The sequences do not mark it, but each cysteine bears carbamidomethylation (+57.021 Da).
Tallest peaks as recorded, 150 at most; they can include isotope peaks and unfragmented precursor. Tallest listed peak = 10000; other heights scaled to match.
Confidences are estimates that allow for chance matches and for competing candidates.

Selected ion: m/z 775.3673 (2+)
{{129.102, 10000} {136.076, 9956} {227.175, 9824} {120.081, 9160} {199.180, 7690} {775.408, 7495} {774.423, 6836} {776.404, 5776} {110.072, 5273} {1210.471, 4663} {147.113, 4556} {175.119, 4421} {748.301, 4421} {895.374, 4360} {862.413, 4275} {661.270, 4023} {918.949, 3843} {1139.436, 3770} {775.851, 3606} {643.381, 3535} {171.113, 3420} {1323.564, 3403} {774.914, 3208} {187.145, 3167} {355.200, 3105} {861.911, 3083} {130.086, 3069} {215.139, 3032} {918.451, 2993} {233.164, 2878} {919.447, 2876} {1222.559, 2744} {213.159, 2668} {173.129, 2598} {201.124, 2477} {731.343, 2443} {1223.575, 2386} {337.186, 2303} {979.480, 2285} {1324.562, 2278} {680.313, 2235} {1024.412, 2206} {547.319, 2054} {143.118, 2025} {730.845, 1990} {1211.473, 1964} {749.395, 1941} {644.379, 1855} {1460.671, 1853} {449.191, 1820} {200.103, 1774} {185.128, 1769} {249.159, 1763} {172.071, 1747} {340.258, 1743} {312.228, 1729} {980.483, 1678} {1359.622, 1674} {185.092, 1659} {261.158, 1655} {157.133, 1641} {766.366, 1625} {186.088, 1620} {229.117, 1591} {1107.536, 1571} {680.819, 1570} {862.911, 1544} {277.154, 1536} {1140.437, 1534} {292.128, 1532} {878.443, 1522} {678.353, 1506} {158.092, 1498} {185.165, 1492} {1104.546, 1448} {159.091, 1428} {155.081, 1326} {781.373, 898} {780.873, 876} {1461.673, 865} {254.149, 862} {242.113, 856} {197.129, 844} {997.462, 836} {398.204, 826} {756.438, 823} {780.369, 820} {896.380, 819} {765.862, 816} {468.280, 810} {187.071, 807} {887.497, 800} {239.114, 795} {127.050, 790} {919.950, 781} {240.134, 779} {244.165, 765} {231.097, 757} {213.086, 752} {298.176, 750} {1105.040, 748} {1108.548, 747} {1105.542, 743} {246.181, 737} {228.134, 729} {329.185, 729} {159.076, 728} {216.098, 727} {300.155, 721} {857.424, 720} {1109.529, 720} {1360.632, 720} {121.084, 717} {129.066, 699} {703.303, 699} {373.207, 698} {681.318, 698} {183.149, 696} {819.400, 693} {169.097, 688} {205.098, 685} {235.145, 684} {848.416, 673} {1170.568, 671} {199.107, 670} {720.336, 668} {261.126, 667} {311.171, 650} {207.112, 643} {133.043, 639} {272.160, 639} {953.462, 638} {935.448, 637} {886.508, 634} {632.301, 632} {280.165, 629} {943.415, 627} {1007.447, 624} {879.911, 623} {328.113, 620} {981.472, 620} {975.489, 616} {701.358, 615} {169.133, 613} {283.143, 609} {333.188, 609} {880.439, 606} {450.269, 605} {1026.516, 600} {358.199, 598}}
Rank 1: IILADEFSPDNCR, probability 99%
Modifications: only the fixed ones; Molecular formula: C66H104N18O23S; Calculated mass: 1548.7242 Da; Precursor error: -2.7 ppm; Share of listed intensity explained: 25%; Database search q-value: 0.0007; Precursor neutral mass: 1548.720 Da
Fragment assignments: 120.081: F immonium; 121.084: F immonium 13C; 133.043: C(cam) immonium; 158.092: y1-NH3; 175.119: y1; 199.180: a2; 227.175: b2; 300.155: int. LAD; 340.258: b3; 449.191: y3; 661.270: y5; 748.301: y6; 766.366: prec-H2O++; 895.374: y7; 896.380: y7 13C; 1024.412: y8; 1139.436: y9; 1140.437: y9 13C; 1210.471: y10; 1211.473: y10 13C; 1323.564: y11; 1324.562: y11 13C

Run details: Digestion enzyme: trypsin.